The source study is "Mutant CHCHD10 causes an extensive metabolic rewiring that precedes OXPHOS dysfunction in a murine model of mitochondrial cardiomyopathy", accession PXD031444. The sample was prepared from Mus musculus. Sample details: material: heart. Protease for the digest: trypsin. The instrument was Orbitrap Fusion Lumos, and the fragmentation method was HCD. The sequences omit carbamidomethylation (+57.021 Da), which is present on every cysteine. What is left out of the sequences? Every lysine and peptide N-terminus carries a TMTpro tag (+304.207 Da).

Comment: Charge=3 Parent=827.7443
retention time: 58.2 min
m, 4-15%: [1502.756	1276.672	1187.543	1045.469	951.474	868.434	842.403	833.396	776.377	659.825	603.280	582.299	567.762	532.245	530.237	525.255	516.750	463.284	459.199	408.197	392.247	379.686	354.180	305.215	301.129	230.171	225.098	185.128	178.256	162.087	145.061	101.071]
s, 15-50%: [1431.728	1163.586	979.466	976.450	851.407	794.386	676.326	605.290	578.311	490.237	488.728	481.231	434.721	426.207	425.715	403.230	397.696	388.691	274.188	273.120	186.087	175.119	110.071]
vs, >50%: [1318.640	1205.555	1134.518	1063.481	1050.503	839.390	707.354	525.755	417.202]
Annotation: immonium Q (101.071), immonium H (110.071), internal SG (145.061), y1 (175.119), internal AL (185.128), internal GQ (186.087), internal SH (225.098), internal SGQ (273.120), y2 (274.188), internal HY (301.129), cleaved tag (305.215), b1 (392.247), y3 (403.230), internal ASHY (459.199), b2 (463.284), y8++ (488.728), y9++ (532.245), y10++ (567.762), b3 (578.311), y11++ (603.280), y5 (605.290), y12++ (659.825), y6 (676.326), b4 (707.354), b5-H2O (776.377), b5 (794.386), b6-H2O (833.396), y7 (839.390), b6 (851.407), a7 (951.474), y8 (976.450), b7 (979.466), y9-H2O (1045.469), b8 (1050.503), y9 (1063.481), y10 (1134.518), b9 (1163.586), y11-H2O (1187.543), y11 (1205.555), b10 (1276.672), y12 (1318.640), y13 (1431.728), y14 (1502.756)
Top hit: SADESGQALLAASHYASDEVR, probability 0.99
Mods: only the fixed ones
Formula: C98[13C]7H166N28[15N]2O39
Calculated mass: 2480.2104 Da
Mass error: +0.3 ppm
Intensity explained: 74%
Bond coverage: 19 of 20
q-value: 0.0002
Organism: Mus musculus
Stretches of unproven order: S17-D18